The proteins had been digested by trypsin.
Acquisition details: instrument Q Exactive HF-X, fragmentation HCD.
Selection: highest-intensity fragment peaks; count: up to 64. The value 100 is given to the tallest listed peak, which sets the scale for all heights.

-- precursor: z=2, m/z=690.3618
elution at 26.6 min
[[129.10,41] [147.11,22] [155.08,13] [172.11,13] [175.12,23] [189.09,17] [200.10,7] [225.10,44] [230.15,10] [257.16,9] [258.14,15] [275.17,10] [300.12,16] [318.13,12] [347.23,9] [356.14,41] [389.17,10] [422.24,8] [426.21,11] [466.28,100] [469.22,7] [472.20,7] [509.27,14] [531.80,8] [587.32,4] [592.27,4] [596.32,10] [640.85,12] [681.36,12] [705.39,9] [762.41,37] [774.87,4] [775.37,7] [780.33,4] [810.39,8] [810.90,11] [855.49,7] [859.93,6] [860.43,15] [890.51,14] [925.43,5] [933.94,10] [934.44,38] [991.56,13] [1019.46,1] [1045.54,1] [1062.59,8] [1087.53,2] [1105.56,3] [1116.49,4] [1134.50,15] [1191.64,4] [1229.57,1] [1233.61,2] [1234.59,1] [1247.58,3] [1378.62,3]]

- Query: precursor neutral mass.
  Computed: 1378.709 Da. Method: (m/z − 1.00728) × 2.

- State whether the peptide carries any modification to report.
  No, none to report.

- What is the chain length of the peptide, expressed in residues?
  13 residues in total.

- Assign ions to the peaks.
  147.11 → y1 +K
275.17 → y2 +Q
422.24 → y3 +F
509.27 → y4 +S
705.39 → y6 +PV
762.41 → y7 +G
890.51 → y8 +K
991.56 → y9 +T
1062.59 → y10 +A
531.80 → y10++
1191.64 → y11 +E
596.32 → y11++
189.09 → b2 +TS
318.13 → b3 +E
389.17 → b4 +A
1105.56 → b11
1233.61 → b12 +Q
129.10 → y1-H2O
257.16 → y2-H2O
258.14 → y2-NH3
587.32 → y11-H2O++
300.12 → b3-H2O
472.20 → b5-H2O
681.36 → precursor-H2O++

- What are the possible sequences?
  1. TSEATKGPVSFQK (secure, 99%)

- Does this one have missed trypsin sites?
  The chain stayed uncut after K6, which makes 1.